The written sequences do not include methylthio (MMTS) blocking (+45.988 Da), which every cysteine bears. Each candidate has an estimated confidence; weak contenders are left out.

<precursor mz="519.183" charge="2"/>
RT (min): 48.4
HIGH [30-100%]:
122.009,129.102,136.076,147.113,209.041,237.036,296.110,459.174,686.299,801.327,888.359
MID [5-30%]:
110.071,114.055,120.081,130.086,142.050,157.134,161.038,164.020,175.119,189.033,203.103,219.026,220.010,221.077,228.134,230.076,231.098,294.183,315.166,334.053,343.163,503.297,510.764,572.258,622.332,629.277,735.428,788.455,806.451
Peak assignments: {"147.113": "y1", "296.110": "y2", "459.174": "y3", "572.258": "y4", "629.277": "y5", "686.299": "y6", "801.327": "y7", "888.359": "y8", "237.036": "b2", "129.102": "y1-H2O", "130.086": "y1-NH3", "219.026": "b2-H2O", "334.053": "b3-H2O", "122.009": "a1", "209.041": "a2", "228.134": "int. GGI", "230.076": "int. DGG", "343.163": "int. DGGI", "136.076": "imm. Y"}
Candidates:
- CSDGGIYCK (0.99)
Mods: only the fixed ones
Theoretical neutral mass: 1036.3486 Da
Explained intensity: 75%
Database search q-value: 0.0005
Measured neutral mass: 1036.351 Da
Residues the ladder does not order: none

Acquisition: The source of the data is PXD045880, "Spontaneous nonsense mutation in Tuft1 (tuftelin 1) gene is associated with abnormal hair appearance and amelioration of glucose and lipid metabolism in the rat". The biological source of the sample is Rattus norvegicus. The study asks how a spontaneous nonsense mutation in the Tuft1 gene, found in the BXH6 recombinant inbred rat strain, affects glucose and lipid metabolism. Liver proteomes of four wild-type and four Tuft1 mutant BXH6 rats were compared by label-free DDA proteomics. Sample conditions: strain: BXH6 recombinant inbred; material: liver; genotype: Tuft1 nonsense mutant. Protease: trypsin. Spectra were recorded on Orbitrap Exploris 480 using HCD fragmentation.